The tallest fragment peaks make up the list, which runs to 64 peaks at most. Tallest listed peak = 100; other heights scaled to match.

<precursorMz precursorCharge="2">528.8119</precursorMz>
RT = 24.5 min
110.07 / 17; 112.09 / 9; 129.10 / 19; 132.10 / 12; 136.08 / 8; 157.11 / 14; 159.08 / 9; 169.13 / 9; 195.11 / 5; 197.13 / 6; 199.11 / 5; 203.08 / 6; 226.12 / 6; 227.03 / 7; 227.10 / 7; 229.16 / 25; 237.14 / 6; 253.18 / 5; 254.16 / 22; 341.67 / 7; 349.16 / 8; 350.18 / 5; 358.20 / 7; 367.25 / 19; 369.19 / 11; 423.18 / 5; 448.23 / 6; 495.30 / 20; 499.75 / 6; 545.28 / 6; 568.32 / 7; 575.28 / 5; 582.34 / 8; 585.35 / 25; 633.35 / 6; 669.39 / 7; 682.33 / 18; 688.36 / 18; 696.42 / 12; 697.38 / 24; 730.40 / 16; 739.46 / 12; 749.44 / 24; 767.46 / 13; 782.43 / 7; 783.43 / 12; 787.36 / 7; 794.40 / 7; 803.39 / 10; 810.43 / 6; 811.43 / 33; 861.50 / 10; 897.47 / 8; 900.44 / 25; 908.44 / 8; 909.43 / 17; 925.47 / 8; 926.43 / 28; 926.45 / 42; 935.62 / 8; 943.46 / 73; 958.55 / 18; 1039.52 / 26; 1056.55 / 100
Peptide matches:
  RPLSNKASAL, high, 90%
Calculated monoisotopic mass: 1055.6087 Da
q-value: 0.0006
Protein match: Alpha-N-acetylgalactosaminidase (NAGA, P17050)
Taxon: Homo sapiens
Neutral mass: 1055.609 Da
Order not fixed by the main ion series: R1-P2, S4-N5, S8-A9
Fragment ions: 112.09 -> imm(R-NH3), 132.10 -> y1, 237.14 -> b2-NH3, 254.16 -> b2, 367.25 -> b3, 568.32 -> b5, 696.42 -> b6, 739.46 -> a7, 749.44 -> b7-H2O, 767.46 -> b7
Likely also present: RPDSSRPEL (2+), giving 358.20 -> y3, 369.19 -> b3, 688.36 -> y6, 803.39 -> y7, 900.44 -> y8

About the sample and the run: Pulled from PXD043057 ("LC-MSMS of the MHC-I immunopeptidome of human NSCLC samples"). The sample originates from Homo sapiens. Recorded for this sample: material: lung tumor tissue; clinical group: non-small cell lung carcinoma; extract: MHC class I immunoprecipitation (W6/32), eluted peptides. Undigested sample; no protease applied. The instrument used was orbitrap.